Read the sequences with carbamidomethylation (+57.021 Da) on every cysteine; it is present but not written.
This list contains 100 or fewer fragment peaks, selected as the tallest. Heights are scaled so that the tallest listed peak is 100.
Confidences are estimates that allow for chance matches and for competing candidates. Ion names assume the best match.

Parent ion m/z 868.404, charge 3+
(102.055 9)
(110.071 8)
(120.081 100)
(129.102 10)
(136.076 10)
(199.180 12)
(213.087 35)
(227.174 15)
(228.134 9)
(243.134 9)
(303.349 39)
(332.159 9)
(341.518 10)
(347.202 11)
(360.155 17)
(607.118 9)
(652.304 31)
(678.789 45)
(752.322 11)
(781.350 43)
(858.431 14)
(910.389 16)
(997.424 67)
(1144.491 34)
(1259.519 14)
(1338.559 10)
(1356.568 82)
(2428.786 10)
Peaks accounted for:
- 347.20: y3 +ATR
- 910.39: y8
- 997.42: y9 +S
- 1144.49: y10 +F
- 1259.52: y11 +D
- 1356.57: y12 +P
- 678.79: y12++
- 752.32: y13++ +F
- 227.17: b2 +LL
- 858.43: b8
- 1338.56: y12-H2O
- 199.18: a2
- 213.09: internal PD
- 228.13: internal LN
- 243.13: internal IE
- 360.16: internal PDF
- 102.06: imm. E
- 120.08: imm. F
Rank 1: LLNPDFSAIEFPDFSDTSEMATR
Confidence: 90%
Molecular formula: C115H171N27O40S
Theoretical neutral mass: 2602.1897 Da
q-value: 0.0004
Observed mass: 2602.190 Da
Order taken from the database: N3-A8, I9-E10, D16-M20, A21-R23

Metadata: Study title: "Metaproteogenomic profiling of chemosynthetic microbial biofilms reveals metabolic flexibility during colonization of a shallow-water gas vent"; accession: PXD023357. Experimental condition: organism: microbial mat metagenome (Epsilon- and Gammaproteobacteria); material: filamentous microbial biofilm; setting: shallow-water marine gas vent, about 3 m depth; extract: total protein, Laemmli buffer and urea, in-gel trypsin digest; method: label-free nanoLC-MS/MS, C18, Q Exactive HF, data-dependent acquisition. The protease used was trypsin.